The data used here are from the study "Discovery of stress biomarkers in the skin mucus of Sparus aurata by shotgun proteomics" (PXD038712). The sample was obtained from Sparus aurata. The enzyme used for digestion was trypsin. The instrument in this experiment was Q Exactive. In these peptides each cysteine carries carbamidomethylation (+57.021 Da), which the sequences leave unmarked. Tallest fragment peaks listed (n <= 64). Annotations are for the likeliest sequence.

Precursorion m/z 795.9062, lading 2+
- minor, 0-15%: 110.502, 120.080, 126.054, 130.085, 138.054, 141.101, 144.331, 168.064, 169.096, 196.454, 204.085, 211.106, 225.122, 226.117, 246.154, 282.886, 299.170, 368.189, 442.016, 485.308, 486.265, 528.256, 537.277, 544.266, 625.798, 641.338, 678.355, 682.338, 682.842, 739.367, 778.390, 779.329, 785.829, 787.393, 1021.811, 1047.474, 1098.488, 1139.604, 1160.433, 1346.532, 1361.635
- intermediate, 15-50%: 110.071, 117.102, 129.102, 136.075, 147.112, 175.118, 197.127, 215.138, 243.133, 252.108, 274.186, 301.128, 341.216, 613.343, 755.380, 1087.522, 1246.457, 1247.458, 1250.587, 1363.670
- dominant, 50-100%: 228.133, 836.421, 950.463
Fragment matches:
  175.118 y1 +R
  537.277 y4 +NTF
  739.367 y6 +TT
  836.421 y7 +P
  950.463 y8 +N
  1087.522 y9 +H
  544.266 y9^2+
  1250.587 y10 +Y
  625.798 y10^2+
  1363.670 y11 +I
  682.338 y11^2+
  228.133 b2 +VQ
  341.216 b3 +I
  641.338 b5 +YH
  755.380 b6 +N
  211.106 b2-17
  486.265 b4-18
  613.343 a5
  787.393 precursor-17^2+
  252.108 internal-HN
  301.128 internal-YH
  528.256 internal-IYHN
  110.071 immonium H
  120.080 immonium F
  136.075 immonium Y
  682.842 y11^2+ 13C
Hits:
  VQIYHNPTTNTFR [0.99]
Modifications: none | Formula: C71H107N21O21 | Matched intensity: 57% | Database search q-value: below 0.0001 | Measured neutral mass: 1589.798 Da | Residues the ladder does not order: V1-Q2, N10-F12